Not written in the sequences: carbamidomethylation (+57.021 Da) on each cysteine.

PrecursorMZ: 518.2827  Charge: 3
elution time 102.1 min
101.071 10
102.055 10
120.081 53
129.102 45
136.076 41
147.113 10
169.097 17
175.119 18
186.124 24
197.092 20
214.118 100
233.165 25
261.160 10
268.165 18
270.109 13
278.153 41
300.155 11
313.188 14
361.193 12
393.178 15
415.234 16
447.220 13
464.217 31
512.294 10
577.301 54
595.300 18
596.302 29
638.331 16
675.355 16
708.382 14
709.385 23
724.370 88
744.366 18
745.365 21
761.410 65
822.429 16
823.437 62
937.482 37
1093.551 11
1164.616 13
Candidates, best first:
#1 IFQSSTKPLW(+3.99)WR - speculative, 35%
#2 another sequence or form - fair, 65%
Fragment matches: 101.071 [imm Q]; 120.081 [imm F]; 175.119 [y1]; 233.165 [a2]; 261.160 [b2]; 638.331 [y10-NH3(2+)]; 761.410 [y5]; 1164.616 [y9]

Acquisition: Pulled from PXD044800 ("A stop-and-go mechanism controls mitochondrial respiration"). Species of origin: Saccharomyces cerevisiae. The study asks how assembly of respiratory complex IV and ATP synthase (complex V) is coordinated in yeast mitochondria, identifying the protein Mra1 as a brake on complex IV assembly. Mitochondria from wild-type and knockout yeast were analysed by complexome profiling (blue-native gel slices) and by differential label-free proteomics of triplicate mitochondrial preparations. Protease: trypsin. Run on Orbitrap Exploris 480.